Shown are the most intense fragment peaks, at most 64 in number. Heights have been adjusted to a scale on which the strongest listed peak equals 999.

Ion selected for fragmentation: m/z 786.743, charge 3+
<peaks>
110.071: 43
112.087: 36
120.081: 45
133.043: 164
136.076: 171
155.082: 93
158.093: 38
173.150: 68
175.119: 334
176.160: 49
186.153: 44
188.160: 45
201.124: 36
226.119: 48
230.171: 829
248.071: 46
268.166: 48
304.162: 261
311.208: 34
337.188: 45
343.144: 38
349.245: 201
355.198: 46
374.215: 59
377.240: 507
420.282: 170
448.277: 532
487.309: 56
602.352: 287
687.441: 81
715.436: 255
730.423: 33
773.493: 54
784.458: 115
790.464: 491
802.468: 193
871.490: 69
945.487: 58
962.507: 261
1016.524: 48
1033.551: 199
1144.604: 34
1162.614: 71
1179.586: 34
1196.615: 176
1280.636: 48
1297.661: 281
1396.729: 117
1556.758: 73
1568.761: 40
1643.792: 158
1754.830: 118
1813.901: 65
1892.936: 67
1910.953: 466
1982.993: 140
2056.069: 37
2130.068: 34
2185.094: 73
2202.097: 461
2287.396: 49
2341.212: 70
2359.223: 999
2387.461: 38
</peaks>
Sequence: (+229.16)-FAPGLSC(+57.02)VTYAGDK(+229.16)EER (very high)
PTMs: a TMT 6/10/11-plex tag on the N-terminus, carbamidomethylation on C7 and a TMT 6/10/11-plex tag on K14
Formula: C98[13C]8H166N24[15N]2O32S
Monoisotopic mass: 2357.2091 Da
Share of listed intensity explained: 74%
Bonds covered: 14 of 16
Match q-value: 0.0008
Organism: Homo sapiens
Residues whose order the peaks leave open: G12-D13, K14-E15
What each peak is: 112.087 R-NH3 immonium | 120.081 F immonium | 133.043 C(cam) immonium | 136.076 Y immonium | 155.082 internal PG | 158.093 y1-NH3 | 175.119 y1 | 201.124 internal LS | 226.119 internal APG | 230.171 cleaved tag | 248.071 internal SC(+57.02) | 268.166 internal PGL | 304.162 y2 | 349.245 a1 | 355.198 internal PGLS | 377.240 b1 | 420.282 a2 | 448.277 b2 | 487.309 internal K(+229.16)E | 602.352 b4 | 687.441 a5 | 715.436 b5 | 784.458 b6-H2O | 790.464 y4 | 802.468 b6 | 945.487 y6-NH3 | 962.507 b7 | 1016.524 y7-NH3 | 1033.551 y7 | 1144.604 b9-H2O | 1162.614 b9 | 1179.586 y8-NH3 | 1196.615 y8 | 1280.636 y9-NH3 | 1297.661 y9 | 1396.729 b11 | 1556.758 y11 | 1568.761 b13 | 1643.792 y12 | 1813.901 y14 | 1892.936 y15-H2O | 1910.953 y15

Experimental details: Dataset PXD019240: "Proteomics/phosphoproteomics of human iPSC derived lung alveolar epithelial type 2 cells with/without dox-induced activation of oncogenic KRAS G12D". Sample source (organism): Homo sapiens. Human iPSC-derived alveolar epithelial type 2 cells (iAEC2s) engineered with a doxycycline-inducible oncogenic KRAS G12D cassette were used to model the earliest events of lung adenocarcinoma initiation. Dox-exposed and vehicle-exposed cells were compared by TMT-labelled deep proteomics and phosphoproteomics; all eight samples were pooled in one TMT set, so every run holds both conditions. Sample details: strain: iPSC line with NKX2-1 GFP and SFTPC tdTomato reporters; material: iPSC-derived alveolar epithelial type 2 cells; genotype: doxycycline-inducible KRAS G12D in AAVS1; extract: whole proteome; tmt mix: doxycycline vs vehicle. Digestion: trypsin. The mass spectrometer was Q Exactive HF-X. The peak lists were processed by MaxQuant, which moves fragments of known charge to their 1+ m/z.